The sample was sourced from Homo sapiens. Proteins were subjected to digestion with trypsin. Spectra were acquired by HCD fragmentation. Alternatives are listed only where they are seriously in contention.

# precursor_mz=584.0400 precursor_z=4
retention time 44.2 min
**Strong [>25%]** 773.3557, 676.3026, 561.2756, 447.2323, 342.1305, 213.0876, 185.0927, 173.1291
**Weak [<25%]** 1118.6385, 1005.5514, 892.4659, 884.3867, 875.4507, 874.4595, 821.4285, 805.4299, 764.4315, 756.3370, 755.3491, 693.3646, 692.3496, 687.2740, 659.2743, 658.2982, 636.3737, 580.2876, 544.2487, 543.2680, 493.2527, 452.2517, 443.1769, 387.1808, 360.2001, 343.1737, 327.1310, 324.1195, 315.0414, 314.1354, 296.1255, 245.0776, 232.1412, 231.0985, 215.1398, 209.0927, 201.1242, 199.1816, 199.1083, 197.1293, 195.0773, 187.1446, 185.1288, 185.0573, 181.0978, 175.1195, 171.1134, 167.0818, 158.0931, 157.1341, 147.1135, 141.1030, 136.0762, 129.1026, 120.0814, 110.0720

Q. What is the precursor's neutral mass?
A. Neutral mass = 4 × (m/z − 1.00728) = 2332.131 Da.

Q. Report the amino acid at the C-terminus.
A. Arginine, i.e. R.

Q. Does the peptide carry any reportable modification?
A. No, none.

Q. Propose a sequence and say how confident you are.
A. SLNQHLQALLTPDEPDNSQGR
How sure: 99%

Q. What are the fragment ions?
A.
175.1195  y(1)
232.1412  y(2)
360.2001  y(3)
447.2323  y(4)
561.2756  y(5)
676.3026  y(6)
773.3557  y(7)
387.1808  y(7)^2
201.1242  b(2)
580.2876  b(5)
693.3646  b(6)
821.4285  b(7)
892.4659  b(8)
1005.5514  b(9)
1118.6385  b(10)
158.0931  y(1)-NH3
343.1737  y(3)-NH3
543.2680  y(5)-H2O
544.2487  y(5)-NH3
658.2982  y(6)-H2O
659.2743  y(6)-NH3
755.3491  y(7)-H2O
884.3867  y(8)-H2O
874.4595  b(8)-H2O
173.1291  a(2)
157.1341  int. AL-CO
171.1134  int. TP-CO
181.0978  int. TP-H2O
185.0927  int. PD-CO
185.1288  int. AL
187.1446  int. LT-CO
197.1293  int. LT-H2O
199.1083  int. TP
213.0876  int. PD
215.1398  int. LT
245.0776  int. DE
296.1255  int. TPD-H2O
314.1354  int. TPD
324.1195  int. PDE-H2O
327.1310  int. PDN
342.1305  int. PDE
443.1769  int. TPDE
493.2527  int. LNQH
110.0720  H immonium

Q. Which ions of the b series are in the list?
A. b2, b5, b6, b7, b8, b9 and b10.

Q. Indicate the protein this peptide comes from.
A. NBPF family member NBPF3 (NBPF3, Q9H094), residues 178 to 198.